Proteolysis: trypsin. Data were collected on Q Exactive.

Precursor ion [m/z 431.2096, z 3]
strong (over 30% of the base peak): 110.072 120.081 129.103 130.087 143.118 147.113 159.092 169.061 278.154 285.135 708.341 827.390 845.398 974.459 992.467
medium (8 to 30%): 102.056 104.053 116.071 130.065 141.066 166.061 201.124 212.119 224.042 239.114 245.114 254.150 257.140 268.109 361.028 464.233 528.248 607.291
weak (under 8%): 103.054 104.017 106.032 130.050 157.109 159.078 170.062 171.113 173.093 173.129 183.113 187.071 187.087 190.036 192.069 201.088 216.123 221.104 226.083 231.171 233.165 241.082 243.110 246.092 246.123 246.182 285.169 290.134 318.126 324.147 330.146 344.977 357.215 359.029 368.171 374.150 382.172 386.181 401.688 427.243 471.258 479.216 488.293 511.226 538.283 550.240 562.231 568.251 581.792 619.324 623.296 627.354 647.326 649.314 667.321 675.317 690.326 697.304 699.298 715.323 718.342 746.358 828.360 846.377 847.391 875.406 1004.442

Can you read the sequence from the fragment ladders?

The precursor ion (m/z 431.2096, charge 3+) has a neutral mass of 1290.607 Da.

y ions in order from the C-terminus, measured from water plus a proton (19.018):
y1 147.113: +128.095 = K
y2 278.154: +131.041 = M
y3 464.233: +186.079 = W
y4 607.291: +143.058 = E(+14.02)
y5 708.341: +101.050 = T
y6 845.398: +137.057 = H
y7 992.467: +147.069 = F
Step from the last y ion to MH+: 299.15 = perhaps L/I + W (order unknown)

Sequence with mass gaps: [299.15 Da]FHTE[Methyl]WMK.

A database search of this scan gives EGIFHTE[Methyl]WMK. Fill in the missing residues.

EGI weighs 299.148, for the gap of 299.15.
Total: 1290.607 Da calculated, 1290.607 Da from the precursor.

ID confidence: highly likely, 90%
Assignments: y(1) = 147.113, y(2) = 278.154, y(3) = 464.233, y(4) = 607.291, y(5) = 708.341, y(6) = 845.398, y(7) = 992.467, y(9)^2 = 581.792, b(2) = 187.071, y(1)-H2O = 129.103, y(1)-NH3 = 130.087, y(5)-H2O = 690.326, y(6)-H2O = 827.390, y(7)-H2O = 974.459, b(2)-H2O = 169.061, b(6)-H2O = 667.321, a(1) = 102.056, a(2) = 159.078, GI-CO internal = 143.118, GI internal = 171.113, HT-H2O internal = 221.104, HT internal = 239.114, TE[Methyl] internal = 245.114, FH-CO internal = 257.140, FH internal = 285.135, WM-CO internal = 290.134, WM internal = 318.126, E[Methyl]W internal = 330.146, FHT-H2O internal = 368.171, HTE[Methyl] internal = 382.172, FHT internal = 386.181, TE[Methyl]WM internal = 562.231, HTE[Methyl]W internal = 568.251, immonium M = 104.053, immonium H = 110.072, immonium F = 120.081, immonium W = 159.092